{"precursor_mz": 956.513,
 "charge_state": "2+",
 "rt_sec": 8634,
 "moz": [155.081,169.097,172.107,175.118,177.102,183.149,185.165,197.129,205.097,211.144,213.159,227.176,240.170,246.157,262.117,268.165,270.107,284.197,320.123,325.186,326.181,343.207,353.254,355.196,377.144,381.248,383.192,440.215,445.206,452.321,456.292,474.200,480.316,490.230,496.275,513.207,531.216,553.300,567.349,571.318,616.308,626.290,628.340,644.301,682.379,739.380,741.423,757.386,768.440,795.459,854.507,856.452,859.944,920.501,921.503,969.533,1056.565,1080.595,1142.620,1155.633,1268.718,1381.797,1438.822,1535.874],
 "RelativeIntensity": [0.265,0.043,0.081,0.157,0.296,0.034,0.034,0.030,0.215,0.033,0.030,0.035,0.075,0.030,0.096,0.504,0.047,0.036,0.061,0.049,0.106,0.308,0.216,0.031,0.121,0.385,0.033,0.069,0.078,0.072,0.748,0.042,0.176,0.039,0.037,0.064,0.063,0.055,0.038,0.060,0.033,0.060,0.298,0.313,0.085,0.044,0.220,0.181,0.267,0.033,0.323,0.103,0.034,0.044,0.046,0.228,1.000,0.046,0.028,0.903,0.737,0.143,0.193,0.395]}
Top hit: GFGDPGLLVSDLLGDLPAR, very strong, 99%
Mods: none | Chemical formula: C86H138N22O27 | Matched intensity: 89% | Bonds covered: 17 of 18 | Observed mass: 1911.011 Da | Order not fixed by the main ion series: G1-F2
Fragment assignments: 175.118 = y1; 246.157 = y2; 343.207 = y3; 456.292 = y4; 571.318 = y5; 628.340 = y6; 741.423 = y7; 854.507 = y8; 969.533 = y9; 1056.565 = y10; 1155.633 = y11; 1268.718 = y12; 1381.797 = y13; 1438.822 = y14; 1535.874 = y15; 768.440 = y15++; 205.097 = b2; 262.117 = b3; 377.144 = b4; 474.200 = b5; 531.216 = b6; 644.301 = b7; 757.386 = b8; 856.452 = b9; 326.181 = y3-NH3; 513.207 = b6-H2O; 626.290 = b7-H2O; 739.380 = b8-H2O; 177.102 = a2; 616.308 = a7; 155.081 = PG internal; 169.097 = PA internal; 183.149 = LP-CO internal; 185.165 = LV-CO internal; 211.144 = LP internal; 213.159 = LV internal; 227.176 = LL internal; 268.165 = PGL internal; 270.107 = GDP internal; 284.197 = GLL internal; 320.123 = FGD internal; 381.248 = PGLL internal; 383.192 = DPGL internal; 480.316 = PGLLV internal; 567.349 = PGLLVS internal

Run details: Species listed for the study: Alteromonas macleodii and Ruegeria pomeroyi DSS-3. The protease used was trypsin. The instrument used was Orbitrap Fusion.